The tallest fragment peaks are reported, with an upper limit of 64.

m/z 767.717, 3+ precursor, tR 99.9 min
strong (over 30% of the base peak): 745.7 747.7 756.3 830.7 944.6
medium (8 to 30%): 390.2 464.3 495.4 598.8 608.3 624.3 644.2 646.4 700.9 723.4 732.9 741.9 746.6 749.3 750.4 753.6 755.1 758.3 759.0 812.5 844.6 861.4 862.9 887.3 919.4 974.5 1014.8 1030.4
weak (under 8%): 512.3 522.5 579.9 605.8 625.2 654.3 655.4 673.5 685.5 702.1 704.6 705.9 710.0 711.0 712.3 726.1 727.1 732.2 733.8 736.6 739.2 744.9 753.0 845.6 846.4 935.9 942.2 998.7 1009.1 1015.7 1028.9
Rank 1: QNK[+43.0058]DLMELQALIDSHFEAR
Match confidence: 80%
Alternative assignments: [+43.0058]-QNKDLMELQALIDSHFEAR, probability 10%
Same sequence; the site is what is uncertain.
Ion assignments for the leading candidate: 522.5: y4, 861.4: y7, 974.5: y8, 579.9: y10²⁺, 644.2: y11²⁺, 830.7: y14²⁺, 887.3: y15²⁺, 944.6: y16²⁺, 1030.4: y17²⁺, 608.3: b10²⁺, 512.3: b4-NH3, 598.8: b10-H2O²⁺, 624.3: b5-H2O or y16-H2O³⁺

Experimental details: Source organism: Mus musculus. The digestion used trypsin. Instrument used: LTQ Orbitrap Elite. Fragmentation used: CID. Expect fragment mass errors of up to 0.5 m/z.